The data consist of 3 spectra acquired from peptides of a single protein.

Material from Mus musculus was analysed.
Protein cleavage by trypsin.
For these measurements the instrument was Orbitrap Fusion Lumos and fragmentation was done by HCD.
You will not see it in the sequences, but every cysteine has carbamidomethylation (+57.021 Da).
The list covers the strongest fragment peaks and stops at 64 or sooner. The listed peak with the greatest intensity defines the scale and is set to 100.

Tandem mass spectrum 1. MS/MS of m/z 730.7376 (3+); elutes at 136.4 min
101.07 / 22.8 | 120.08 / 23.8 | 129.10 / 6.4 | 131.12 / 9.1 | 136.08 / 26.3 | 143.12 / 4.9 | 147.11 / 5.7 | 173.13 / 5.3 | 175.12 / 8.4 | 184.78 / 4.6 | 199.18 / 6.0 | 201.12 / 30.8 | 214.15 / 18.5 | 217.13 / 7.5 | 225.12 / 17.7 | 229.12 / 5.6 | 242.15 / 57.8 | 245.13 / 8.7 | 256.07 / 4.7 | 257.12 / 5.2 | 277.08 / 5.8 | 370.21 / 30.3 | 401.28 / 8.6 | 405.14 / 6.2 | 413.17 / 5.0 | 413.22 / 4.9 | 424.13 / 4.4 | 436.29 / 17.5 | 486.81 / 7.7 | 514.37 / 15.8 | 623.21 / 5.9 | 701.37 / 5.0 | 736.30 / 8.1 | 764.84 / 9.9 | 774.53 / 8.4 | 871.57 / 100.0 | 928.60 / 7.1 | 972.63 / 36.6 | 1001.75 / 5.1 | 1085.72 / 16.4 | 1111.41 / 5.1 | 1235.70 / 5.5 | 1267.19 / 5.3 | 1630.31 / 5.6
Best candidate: IQQIAM[Oxidation]EM[Oxidation]QLTPFLILLR, probability 0.99
Fragment assignments: 871.57 y7, 242.15 b2, 972.63 y8, 370.21 b3, 120.08 immonium F, 101.07 immonium Q, 214.15 a2, 225.12 b2-NH3, 436.29 y7²⁺, 1085.72 y9, 514.37 y4, 245.13 internal-PF, 401.28 y3, 774.53 y6, 175.12 y1, 486.81 y8²⁺, 217.13 internal-PF-CO, 405.14 internal-EM[Oxidation]Q, 277.08 internal-M[Oxidation]E, 257.12 internal-QQ, 701.37 b6

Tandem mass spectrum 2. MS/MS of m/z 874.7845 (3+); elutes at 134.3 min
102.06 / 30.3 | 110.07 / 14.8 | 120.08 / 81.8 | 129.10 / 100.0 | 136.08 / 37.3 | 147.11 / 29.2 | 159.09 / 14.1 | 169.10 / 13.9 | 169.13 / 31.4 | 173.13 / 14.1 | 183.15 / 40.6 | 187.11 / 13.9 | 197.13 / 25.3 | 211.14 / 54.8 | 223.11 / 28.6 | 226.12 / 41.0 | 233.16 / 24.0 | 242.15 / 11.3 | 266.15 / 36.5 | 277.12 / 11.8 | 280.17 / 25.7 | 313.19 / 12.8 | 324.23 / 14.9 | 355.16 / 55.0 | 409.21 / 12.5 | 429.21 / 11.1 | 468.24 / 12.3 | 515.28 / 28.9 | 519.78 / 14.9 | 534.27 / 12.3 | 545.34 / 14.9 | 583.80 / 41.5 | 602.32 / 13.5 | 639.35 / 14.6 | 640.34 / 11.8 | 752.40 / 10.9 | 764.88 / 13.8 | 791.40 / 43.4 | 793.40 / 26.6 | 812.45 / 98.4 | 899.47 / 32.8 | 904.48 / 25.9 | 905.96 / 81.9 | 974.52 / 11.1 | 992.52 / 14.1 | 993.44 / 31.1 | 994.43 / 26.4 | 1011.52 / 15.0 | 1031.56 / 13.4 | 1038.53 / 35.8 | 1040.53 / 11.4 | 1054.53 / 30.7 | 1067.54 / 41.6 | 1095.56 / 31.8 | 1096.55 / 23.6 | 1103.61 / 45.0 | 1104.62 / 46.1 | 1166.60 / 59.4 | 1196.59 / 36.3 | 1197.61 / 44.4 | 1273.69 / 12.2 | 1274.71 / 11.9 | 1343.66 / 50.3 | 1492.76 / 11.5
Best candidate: KTEGVSPIPQEIFEYLMDRLEK, probability 0.99
Fragment assignments: 129.10 y1-H2O, 812.45 b8, 905.96 y14²⁺, 120.08 immonium F, 1166.60 b11, 355.16 internal-PQE, 211.14 internal-PI, 1343.66 y10, 791.40 y6, 1067.54 y8, 583.80 b11²⁺, 226.12 internal-PQ, 183.15 internal-PI-CO, 136.08 immonium Y, 1196.59 y9, 1095.56 y18-NH3²⁺, 1054.53 y17²⁺, 102.06 immonium E, 147.11 y1, 515.28 b5, 793.40 y12²⁺, 904.48 y7, 545.34 y4, 169.10 internal-VS-H2O, 187.11 internal-VS, 602.32 b6, 468.24 internal-IPQE, 534.27 y8²⁺, 277.12 internal-FE, 640.34 b12²⁺

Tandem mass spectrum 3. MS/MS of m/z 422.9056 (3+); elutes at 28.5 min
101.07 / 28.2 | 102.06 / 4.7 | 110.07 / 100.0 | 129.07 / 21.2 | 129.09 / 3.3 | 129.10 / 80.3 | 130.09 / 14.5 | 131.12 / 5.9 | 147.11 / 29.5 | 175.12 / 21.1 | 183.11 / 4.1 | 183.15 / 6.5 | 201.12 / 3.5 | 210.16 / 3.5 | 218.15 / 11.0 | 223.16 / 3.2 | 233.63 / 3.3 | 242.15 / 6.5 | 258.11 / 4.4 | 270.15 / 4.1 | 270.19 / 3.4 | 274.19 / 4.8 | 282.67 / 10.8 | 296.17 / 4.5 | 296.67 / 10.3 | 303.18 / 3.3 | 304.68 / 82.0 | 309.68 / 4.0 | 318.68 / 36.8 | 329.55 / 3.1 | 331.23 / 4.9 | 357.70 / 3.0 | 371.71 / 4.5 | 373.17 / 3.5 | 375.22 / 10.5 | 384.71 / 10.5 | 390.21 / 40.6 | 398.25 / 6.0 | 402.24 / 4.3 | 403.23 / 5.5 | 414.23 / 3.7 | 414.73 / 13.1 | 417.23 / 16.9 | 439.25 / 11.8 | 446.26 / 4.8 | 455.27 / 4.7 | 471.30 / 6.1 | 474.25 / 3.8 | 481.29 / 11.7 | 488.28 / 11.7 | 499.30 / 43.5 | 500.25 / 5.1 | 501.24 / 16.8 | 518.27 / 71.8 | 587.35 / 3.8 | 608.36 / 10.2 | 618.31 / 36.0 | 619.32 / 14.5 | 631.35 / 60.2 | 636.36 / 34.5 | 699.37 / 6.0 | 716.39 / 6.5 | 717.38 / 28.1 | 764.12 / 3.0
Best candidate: RLQTHLQSQR, probability 0.99
Fragment assignments: 110.07 immonium H, 518.27 y4, 631.35 y5, 499.30 b4, 390.21 y3, 318.68 b5²⁺, 636.36 b5, 101.07 immonium Q, 175.12 y1, 417.23 precursor-NH3³⁺, 501.24 y4-NH3, 439.25 b7²⁺, 481.29 b4-H2O, 384.71 y6²⁺, 375.22 b6²⁺, 608.36 a5, 242.15 internal-LQ, 471.30 a4, 398.25 b3, 500.25 y4-H2O, 309.68 b5-H2O²⁺, 270.19 b2, 303.18 y2

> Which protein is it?
Peregrin (Brpf1, B2RRD7).

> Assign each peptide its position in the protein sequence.
KTEGVSPIPQEIFEYLMDRLEK (232-253), RLQTHLQSQR (558-567), IQQIAMEMQLTPFLILLR (620-637).

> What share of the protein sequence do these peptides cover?
covered=50; length=1212 residues; coverage=4%